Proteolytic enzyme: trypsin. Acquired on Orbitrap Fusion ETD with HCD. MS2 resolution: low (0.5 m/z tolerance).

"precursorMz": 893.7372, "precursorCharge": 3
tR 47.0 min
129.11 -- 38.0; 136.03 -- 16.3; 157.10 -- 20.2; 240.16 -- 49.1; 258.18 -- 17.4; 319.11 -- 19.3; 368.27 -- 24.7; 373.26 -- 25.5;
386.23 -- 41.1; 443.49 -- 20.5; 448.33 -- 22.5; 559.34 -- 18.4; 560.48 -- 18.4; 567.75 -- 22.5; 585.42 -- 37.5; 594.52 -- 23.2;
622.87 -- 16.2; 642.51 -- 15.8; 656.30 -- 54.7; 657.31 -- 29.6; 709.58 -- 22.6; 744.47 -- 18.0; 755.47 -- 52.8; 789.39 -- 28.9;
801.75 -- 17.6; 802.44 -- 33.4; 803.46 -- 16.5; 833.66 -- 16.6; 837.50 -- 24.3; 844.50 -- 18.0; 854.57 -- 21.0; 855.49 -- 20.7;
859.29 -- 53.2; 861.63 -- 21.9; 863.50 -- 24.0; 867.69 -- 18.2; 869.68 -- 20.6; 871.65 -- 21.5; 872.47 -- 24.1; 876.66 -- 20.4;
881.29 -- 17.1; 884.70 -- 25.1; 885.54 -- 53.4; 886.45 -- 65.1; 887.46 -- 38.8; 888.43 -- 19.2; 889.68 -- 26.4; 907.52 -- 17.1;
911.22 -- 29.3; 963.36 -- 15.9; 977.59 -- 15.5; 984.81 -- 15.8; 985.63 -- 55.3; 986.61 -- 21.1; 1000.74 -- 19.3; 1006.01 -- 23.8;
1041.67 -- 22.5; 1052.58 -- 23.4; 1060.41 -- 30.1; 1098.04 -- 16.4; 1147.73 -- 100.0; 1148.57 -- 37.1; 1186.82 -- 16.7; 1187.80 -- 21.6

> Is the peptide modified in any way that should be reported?
Yes, the following: carbamidomethylation on C14.

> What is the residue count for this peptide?
Residue count: 24.

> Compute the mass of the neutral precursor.
2678.190 Da, where the mass equals 3 times (m/z − 1.00728).

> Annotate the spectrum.
y3 +SGR = 319.11 | y4 +E = 448.33 | y5 +H = 585.42 | y6 +A = 656.30 | y7 +V = 755.47 | y8 +M = 886.45 | y9 +V = 985.63 | y11^2 +C[+57.0215]V = 622.87 | y15^2 = 801.75 | y16^2 +A = 837.50 | y17^2 +F = 911.22 | y18^2 +F = 984.81 | y19^2 +N = 1041.67 | y21^2 +PD = 1147.73 | b2 +EK = 258.18 | b3 +Q = 386.23 | b7 = 859.29 | b10^2 +FAG = 567.75 | b17^2 = 963.36 | y1-H2O = 157.10 | b2-H2O = 240.16 | b3-H2O = 368.27 | b9-NH3 = 1060.41 | b14-H2O^2 = 789.39 | y6 isotope = 657.31 | y8 isotope = 887.46 | y9 isotope = 986.61

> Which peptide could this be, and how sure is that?
EKQPDNFFAGGEDC[+57.0215]VVMVAHESGR
Estimated confidence: 99%

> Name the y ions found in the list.
y3, y4, y5, y6, y7, y8, y9, y11, y15, y16, y17, y18, y19 and y21.

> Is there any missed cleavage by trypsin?
n = 1; after K2.

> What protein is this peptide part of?
Neurocan core protein (Ncan, P55066), residues 1123 to 1146.